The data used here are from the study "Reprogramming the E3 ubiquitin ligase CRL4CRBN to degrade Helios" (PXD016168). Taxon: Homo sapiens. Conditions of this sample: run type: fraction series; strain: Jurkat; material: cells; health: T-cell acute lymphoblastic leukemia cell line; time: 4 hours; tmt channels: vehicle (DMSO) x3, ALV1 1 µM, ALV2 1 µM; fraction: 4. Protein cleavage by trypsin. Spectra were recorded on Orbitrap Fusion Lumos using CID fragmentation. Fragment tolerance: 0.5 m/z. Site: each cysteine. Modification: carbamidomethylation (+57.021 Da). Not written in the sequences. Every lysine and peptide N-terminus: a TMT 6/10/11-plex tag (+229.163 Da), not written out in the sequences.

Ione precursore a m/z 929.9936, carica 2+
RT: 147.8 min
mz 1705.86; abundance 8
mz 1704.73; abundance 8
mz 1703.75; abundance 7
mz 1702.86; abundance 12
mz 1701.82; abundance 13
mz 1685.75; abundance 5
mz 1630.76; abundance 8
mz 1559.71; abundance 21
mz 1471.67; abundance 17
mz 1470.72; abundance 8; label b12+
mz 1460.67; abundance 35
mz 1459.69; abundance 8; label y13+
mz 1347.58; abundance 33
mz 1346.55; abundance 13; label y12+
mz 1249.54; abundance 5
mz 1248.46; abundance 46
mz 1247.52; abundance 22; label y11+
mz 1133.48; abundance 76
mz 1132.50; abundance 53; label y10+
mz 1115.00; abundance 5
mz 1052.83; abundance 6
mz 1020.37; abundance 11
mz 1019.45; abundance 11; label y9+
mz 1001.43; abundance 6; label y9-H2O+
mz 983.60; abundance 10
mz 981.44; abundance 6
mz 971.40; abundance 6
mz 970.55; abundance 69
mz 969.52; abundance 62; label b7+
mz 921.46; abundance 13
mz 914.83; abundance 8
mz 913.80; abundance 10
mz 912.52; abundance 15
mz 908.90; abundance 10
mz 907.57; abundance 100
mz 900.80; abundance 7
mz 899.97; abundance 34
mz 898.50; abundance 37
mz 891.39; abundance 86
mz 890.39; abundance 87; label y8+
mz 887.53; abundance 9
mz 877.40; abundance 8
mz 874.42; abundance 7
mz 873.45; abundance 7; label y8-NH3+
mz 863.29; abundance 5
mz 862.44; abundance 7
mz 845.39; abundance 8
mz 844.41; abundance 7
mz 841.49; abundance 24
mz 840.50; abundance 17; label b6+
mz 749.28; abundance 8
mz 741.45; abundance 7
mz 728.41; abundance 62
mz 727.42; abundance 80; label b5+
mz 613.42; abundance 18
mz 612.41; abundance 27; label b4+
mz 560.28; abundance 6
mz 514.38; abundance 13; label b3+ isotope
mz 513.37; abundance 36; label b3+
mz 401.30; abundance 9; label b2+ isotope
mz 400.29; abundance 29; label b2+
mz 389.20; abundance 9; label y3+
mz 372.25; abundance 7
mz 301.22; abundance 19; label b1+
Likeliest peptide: AVLVDLEPGTMDS[Formyl]VR
Estimated probability: 85%
Could also be: something unlisted - 15%
Modifications: formylation on S13 | Formula: C77[13C]4H136N19[15N]O27S | Calculated mass: 1857.9709 Da | Explained intensity: 36% | Bonds covered: 8 of 14 | Order taken from the database: P8-D12, S13-R15